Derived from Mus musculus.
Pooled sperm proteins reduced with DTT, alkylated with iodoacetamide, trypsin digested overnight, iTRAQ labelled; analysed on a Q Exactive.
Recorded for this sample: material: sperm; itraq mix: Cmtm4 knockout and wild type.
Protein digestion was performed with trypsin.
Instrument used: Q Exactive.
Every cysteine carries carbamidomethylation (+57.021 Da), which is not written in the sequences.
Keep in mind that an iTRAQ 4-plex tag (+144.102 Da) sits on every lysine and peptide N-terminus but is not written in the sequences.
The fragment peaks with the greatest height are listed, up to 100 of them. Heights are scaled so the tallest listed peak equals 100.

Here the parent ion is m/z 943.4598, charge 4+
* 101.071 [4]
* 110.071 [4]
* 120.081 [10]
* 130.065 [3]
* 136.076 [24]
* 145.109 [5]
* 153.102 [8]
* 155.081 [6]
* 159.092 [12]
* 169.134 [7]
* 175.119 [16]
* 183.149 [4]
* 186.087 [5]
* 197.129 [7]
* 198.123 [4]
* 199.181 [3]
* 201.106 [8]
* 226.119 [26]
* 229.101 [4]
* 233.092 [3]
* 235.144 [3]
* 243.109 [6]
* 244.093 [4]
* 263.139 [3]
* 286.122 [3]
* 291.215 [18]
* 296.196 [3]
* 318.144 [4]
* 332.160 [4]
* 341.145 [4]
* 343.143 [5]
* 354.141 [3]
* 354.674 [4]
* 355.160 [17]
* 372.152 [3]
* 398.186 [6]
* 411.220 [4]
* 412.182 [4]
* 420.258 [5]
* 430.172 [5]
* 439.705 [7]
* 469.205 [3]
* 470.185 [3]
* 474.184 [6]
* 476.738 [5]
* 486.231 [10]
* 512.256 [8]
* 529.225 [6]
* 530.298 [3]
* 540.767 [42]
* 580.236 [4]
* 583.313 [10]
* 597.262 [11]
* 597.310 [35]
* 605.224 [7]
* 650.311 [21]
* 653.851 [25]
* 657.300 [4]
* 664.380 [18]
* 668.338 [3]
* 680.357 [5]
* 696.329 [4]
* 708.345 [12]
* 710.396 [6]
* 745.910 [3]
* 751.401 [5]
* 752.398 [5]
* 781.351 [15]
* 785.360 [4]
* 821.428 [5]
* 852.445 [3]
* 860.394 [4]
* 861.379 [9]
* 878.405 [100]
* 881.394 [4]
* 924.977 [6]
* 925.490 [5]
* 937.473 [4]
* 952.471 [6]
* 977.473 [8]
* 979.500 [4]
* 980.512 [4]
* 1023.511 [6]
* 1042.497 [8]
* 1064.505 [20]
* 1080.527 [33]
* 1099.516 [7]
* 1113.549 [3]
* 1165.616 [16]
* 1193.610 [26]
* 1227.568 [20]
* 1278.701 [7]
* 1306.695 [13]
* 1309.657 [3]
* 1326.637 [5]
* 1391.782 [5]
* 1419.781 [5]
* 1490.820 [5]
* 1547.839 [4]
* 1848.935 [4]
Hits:
1. YREDLMAGIIIAGWDPQEGGQVYSVPMGGMMVR (confidence 99%)
Elemental formula: C163[13C]3H260N43[15N]O48S4 | Mass error: -2.9 ppm | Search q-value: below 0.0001 | Taxon: Mus musculus | Residues the ladder does not order: Y1-D4, W14-D15, P16-Q21, G28-V32
Interpreted peaks:
101.071	immonium Q
136.076	immonium Y
145.109	cleaved tag
159.092	immonium W
169.134	int. VP-CO
175.119	y1
186.087	int. GQ
197.129	int. VP
198.123	int. PQ-CO
201.106	int. PM-CO
226.119	int. PQ
229.101	int. PM
235.144	int. VY-CO
243.109	int. GGQ
244.093	int. EGG
263.139	int. VY
286.122	int. PMG
341.145	int. DPQ
343.143	int. PMGG
354.674	b4++
355.160	int. PQE
372.152	int. QEGG
411.220	b5++
412.182	int. PQEG
430.172	int. AGWD
439.705	y8++
469.205	int. PQEGG
470.185	int. DPQE
474.184	int. PMGGM
476.738	b6++
512.256	b7++
540.767	b8++
597.262	int. PQEGGQ
597.310	b9++
605.224	int. PMGGMM
650.311	y6
653.851	b10++
708.345	b4
710.396	b11++
745.910	b12++
781.351	y7
821.428	b5
861.379	y8-NH3
878.405	y8
924.977	b15++
952.471	b6
977.473	y9
1023.511	b7
1064.505	y10
1080.527	b8
1165.616	a9
1193.610	b9
1227.568	y11
1278.701	a10
1306.695	b10
1326.637	y12
1391.782	a11
1419.781	b11
1490.820	b12
1547.839	b13
1848.935	b15